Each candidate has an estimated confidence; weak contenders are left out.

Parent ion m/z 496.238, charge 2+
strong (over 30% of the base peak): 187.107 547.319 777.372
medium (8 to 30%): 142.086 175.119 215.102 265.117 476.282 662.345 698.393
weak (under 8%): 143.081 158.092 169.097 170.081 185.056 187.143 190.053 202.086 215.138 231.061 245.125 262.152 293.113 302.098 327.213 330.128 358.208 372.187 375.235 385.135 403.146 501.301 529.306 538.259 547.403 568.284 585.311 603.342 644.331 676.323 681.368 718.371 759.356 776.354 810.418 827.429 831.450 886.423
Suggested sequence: DVDDATLSR
Estimated confidence: 0.99
Mods: none
Intensity explained: 76%
Cleavages seen: 7 of 8
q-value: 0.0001
Neutral mass: 990.461 Da
Peak annotations: 187.107: a2+ | 777.372: y7+ | 547.319: y5+ | 662.345: y6+ | 215.102: b2+ | 476.282: y4+ | 175.119: y1+ | 375.235: y3+ | 759.356: y7-H2O+ | 187.143: int. TL-CO | 262.152: y2+ | 245.125: y2-NH3+ | 231.061: int. DD | 529.306: y5-H2O+ | 358.208: y3-NH3+ | 302.098: int. DDA | 403.146: int. DDAT | 158.092: y1-NH3+ | 644.331: y6-H2O+ | 215.138: int. TL | 330.128: b3+

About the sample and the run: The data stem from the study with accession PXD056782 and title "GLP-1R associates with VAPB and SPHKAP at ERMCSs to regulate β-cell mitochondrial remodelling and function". Material from Rattus norvegicus was analysed. Recorded for this sample: material: beta cell line (insulinoma cells); extract: anti-FLAG co-immunoprecipitate, on-bead tryptic digest. Digestion: trypsin. These are HCD spectra acquired on Q Exactive.